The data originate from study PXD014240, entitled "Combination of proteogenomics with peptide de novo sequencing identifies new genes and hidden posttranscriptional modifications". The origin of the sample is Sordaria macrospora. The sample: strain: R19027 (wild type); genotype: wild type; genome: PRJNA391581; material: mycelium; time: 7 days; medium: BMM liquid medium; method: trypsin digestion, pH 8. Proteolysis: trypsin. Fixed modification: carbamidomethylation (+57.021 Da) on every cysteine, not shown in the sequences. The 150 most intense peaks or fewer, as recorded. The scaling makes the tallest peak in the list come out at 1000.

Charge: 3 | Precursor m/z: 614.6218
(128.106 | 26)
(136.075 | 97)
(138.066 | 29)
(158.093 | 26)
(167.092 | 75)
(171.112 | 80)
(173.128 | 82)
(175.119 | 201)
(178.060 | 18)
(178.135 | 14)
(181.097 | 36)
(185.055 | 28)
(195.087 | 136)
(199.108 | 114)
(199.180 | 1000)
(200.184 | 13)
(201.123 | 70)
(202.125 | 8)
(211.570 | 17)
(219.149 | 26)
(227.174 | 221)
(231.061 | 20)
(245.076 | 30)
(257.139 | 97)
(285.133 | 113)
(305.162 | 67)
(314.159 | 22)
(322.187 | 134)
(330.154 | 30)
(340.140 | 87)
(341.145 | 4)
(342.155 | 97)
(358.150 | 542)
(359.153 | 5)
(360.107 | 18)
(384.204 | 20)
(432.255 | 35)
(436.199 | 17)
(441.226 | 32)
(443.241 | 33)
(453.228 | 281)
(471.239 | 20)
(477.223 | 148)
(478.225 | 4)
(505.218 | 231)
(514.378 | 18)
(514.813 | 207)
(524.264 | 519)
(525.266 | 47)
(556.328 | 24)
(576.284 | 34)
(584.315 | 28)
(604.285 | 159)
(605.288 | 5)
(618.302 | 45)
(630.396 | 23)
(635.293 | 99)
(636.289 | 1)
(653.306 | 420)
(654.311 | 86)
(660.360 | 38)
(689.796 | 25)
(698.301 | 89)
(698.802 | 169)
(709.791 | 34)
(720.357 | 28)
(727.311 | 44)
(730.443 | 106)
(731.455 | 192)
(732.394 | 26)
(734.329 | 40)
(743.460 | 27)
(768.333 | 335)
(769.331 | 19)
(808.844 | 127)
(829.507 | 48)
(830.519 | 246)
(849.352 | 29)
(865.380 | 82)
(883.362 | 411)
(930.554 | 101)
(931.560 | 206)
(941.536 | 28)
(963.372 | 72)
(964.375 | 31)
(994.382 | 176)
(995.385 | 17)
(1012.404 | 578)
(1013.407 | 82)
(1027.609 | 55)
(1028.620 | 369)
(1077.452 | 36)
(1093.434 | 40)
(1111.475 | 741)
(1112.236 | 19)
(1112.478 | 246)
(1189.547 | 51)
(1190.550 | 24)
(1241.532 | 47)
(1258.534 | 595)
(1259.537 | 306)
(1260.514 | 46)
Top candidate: LLYGHFVEDDEAMFR (secure)
Modified residues: none
Bond coverage: 12 of 14
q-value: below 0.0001
From protein: Glycylpeptide N-tetradecanoyltransferase (SMACR_07452, A0A8S8ZCQ8)
Residues: 222-236
Protein's organism: Sordaria macrospora
Measured neutral mass: 1840.844 Da
Identified fragments:
199.18: a2
1111.48: y9
1258.53: y10
1012.40: y8
358.15: int. YGH
524.26: y4
653.31: y5
883.36: y7
768.33: y6
1259.54: y10 M+1
453.23: y3
1112.48: y9 M+1
505.22: int. YGHF
227.17: b2
175.12: y1
994.38: y8-H2O
195.09: int. GH
322.19: y2
285.13: int. HF
635.29: y5-H2O
257.14: int. HF-CO
136.08: immonium Y
342.16: int. GHF
698.30: y11^2
654.31: y5 M+1
1013.41: y8 M+1
167.09: int. GH-CO
305.16: y2-NH3
1189.55: b10
525.27: y4 M+1
441.23: int. GHFV
245.08: int. ED
584.32: b5
158.09: y1-NH3
689.80: y11-NH3^2
1190.55: b10 M+1
231.06: int. DD
384.20: int. HFV
769.33: y6 M+1
995.39: y8-H2O M+1
436.20: y3-NH3
200.18: a2 M+1
359.15: int. YGH M+1